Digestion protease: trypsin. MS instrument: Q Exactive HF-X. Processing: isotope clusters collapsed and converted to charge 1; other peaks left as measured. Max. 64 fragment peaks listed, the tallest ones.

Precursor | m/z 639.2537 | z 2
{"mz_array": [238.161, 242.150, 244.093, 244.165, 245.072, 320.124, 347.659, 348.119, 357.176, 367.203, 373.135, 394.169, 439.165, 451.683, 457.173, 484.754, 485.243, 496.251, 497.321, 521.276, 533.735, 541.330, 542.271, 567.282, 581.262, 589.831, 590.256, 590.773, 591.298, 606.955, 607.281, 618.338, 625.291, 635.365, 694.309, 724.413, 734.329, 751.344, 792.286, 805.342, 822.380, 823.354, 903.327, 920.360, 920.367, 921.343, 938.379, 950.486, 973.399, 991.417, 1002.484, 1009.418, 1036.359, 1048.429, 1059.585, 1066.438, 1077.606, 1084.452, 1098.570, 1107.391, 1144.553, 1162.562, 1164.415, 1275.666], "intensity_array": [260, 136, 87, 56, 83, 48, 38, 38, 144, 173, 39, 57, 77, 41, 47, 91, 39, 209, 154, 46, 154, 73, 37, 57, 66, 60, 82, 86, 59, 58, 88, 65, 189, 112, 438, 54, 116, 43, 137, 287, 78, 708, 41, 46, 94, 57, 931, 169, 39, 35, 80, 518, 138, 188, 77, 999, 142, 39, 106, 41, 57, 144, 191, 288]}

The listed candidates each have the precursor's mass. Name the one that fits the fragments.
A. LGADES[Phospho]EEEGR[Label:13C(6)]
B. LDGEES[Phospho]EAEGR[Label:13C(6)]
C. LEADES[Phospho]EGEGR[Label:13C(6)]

Candidate A: LGADES[Phospho]EEEGR[Label:13C(6)]. Count the b and y ions that match: 10 for A, 4 for B and 3 for C.

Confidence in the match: 0.99
Ion assignments:
y2	238.161
b3	242.150
internal-GAD	244.093
y6-H3PO4²⁺	347.659
b4	357.176
y3	367.203
internal-GADE	373.135
y4	496.251
y5-H2O	607.281
y5	625.291
y6-H3PO4	694.309
y6	792.286
y7-H3PO4	823.354
y7-H2O	903.327
y8-H3PO4	938.379
y9-H3PO4	1009.418
y8	1036.359
y10-H3PO4	1066.438
y9	1107.391
y10	1164.415